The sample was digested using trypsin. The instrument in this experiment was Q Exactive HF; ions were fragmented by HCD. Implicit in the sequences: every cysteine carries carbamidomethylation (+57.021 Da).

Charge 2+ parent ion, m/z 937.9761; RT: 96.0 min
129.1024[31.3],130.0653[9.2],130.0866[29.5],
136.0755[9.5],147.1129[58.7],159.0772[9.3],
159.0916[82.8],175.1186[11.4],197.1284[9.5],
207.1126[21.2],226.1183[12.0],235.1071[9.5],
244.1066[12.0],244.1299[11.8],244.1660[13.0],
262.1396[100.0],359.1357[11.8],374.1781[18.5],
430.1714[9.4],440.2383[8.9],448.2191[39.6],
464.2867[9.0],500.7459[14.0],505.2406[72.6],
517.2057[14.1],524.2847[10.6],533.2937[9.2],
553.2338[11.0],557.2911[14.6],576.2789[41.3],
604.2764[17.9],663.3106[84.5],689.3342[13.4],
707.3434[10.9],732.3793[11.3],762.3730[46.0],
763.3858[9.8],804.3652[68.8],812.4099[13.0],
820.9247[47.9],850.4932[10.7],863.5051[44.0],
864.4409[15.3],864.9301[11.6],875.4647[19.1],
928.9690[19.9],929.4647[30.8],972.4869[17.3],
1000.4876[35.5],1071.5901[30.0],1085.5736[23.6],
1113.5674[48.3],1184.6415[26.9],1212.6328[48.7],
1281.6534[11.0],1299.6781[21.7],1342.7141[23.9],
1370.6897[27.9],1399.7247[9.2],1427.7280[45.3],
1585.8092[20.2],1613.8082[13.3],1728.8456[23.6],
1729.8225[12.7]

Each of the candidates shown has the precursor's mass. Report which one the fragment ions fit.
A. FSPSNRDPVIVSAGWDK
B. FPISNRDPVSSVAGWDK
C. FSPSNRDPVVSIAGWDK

A, that is, FSPSNRDPVIVSAGWDK.

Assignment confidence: 99%
Assignments: 129.1024 -> y1-H2O+ | 130.0866 -> y1-NH3+ | 147.1129 -> y1+ | 159.0772 -> internal SA | 159.0916 -> Imm-W | 197.1284 -> internal PV | 207.1126 -> a2+ | 235.1071 -> b2+ | 244.1066 -> internal GW | 244.1299 -> y2-H2O+ | 262.1396 -> y2+ | 359.1357 -> internal GWD | 430.1714 -> internal AGWD | 448.2191 -> y3+ | 500.7459 -> b9++ | 505.2406 -> y4+ | 557.2911 -> b10++ | 576.2789 -> y5+ | 663.3106 -> y6+ | 689.3342 -> b6+ | 762.3730 -> y7+ | 763.3858 -> y14-H2O++ | 804.3652 -> b7+ | 812.4099 -> y15-NH3++ | 820.9247 -> y15++ | 864.4409 -> y16++ | 864.9301 -> b16++ | 875.4647 -> y8+ | 928.9690 -> precursor-H2O++ | 929.4647 -> precursor-NH3++ | 972.4869 -> a9+ | 1000.4876 -> b9+ | 1071.5901 -> y10+ | 1085.5736 -> a10+ | 1113.5674 -> b10+ | 1184.6415 -> a11+ | 1212.6328 -> b11+ | 1281.6534 -> b12-H2O+ | 1299.6781 -> b12+ | 1342.7141 -> y12+ | 1427.7280 -> b14+ | 1585.8092 -> a15+ | 1613.8082 -> b15+ | 1728.8456 -> b16+